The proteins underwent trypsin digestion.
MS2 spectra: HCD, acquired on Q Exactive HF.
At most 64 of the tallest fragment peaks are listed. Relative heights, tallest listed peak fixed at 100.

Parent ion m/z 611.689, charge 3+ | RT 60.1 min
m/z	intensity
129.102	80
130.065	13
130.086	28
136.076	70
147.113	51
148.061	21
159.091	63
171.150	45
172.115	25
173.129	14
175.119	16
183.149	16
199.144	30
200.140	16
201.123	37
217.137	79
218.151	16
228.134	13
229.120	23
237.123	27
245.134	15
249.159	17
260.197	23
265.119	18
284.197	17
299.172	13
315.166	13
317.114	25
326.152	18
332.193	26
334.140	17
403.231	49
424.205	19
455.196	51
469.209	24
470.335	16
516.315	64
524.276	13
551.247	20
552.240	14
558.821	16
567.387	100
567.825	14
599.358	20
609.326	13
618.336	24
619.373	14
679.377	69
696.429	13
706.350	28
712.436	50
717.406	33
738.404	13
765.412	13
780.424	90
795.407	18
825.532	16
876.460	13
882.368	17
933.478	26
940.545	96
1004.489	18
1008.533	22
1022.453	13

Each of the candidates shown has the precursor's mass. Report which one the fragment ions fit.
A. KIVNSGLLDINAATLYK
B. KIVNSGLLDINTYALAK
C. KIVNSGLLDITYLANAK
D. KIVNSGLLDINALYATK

C - KIVNSGLLDITYLANAK. How many b and y ions match? 7 for A, 8 for B, 12 for C and 7 for D.

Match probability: 99%
Peak annotations: 129.102: y1-H2O; 130.086: y1-NH3; 136.076: Y immonium; 147.113: y1; 200.140: y2-H2O; 201.123: y2-NH3; 218.151: y2; 284.197: GLL internal; 299.172: LAN internal; 315.166: y3-NH3; 332.193: y3; 403.231: y4; 516.315: y5; 599.358: b6; 679.377: y6; 712.436: b7; 738.404: y14-NH3++; 780.424: y7; 825.532: b8; 940.545: b9; 1008.533: y9